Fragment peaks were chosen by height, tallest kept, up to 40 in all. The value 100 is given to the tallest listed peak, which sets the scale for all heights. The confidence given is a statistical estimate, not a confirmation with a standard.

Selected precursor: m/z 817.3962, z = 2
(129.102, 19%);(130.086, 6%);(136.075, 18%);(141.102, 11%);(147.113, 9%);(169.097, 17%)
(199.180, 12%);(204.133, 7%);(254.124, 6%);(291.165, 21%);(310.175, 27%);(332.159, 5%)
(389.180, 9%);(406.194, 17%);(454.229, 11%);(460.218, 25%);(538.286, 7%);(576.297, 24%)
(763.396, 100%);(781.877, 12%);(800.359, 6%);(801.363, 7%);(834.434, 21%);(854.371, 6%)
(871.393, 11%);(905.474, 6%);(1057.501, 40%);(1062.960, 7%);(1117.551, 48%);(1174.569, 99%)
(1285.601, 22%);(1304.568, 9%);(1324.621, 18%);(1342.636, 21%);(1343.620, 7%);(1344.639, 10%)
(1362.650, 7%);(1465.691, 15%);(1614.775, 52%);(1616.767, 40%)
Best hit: APYQGPDAAPGALDYK (prob. 99%)
Chemical formula: C74H108N18O24 | Precursor mass error: -0.3 ppm | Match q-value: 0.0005 | Protein match: Alpha-actinin-4 (Actn4, P57780) | Position in protein: 885-900 | Observed mass: 1632.778 Da | Peptide ends: one end was not made by the enzyme | Stretches of unproven order: P6-D7, P10-A12, L13-D14
Labelled peaks: y_1-H2O (129.102), y_1-NH3 (130.086), immonium Y (136.075), a_2 (141.102), y_1 (147.113), b_2 (169.097), y_2 (310.175), b_3 (332.159), int(PYQ) (389.180), int(PGALD) (454.229), b_4 (460.218), y_4 (538.286), y_7 (763.396), y_15 2+ (781.877), b_8 (800.359), y_8 (834.434), b_9-NH3 (854.371), b_9 (871.393), y_9 (905.474), y_11 (1117.551), y_12 (1174.569), y_13-NH3 (1285.601), b_14 (1324.621), y_14 (1465.691)

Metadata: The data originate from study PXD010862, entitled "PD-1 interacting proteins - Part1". The material is from Mus musculus. Short-term expanded CD4+ T cells were lysed in n-dodecyl-β-maltoside buffer. Affinity purification was on Strep-Tactin beads with D-biotin elution, then tryptic digestion. Analysis was on an Orbitrap Fusion Lumos using DDA HCD for the spectral library and SWATH-MS for quantification. Protease for the digest: trypsin. Instrument for these spectra: Orbitrap Fusion Lumos. Processing: isotope clusters collapsed and converted to charge 1; other peaks left as measured.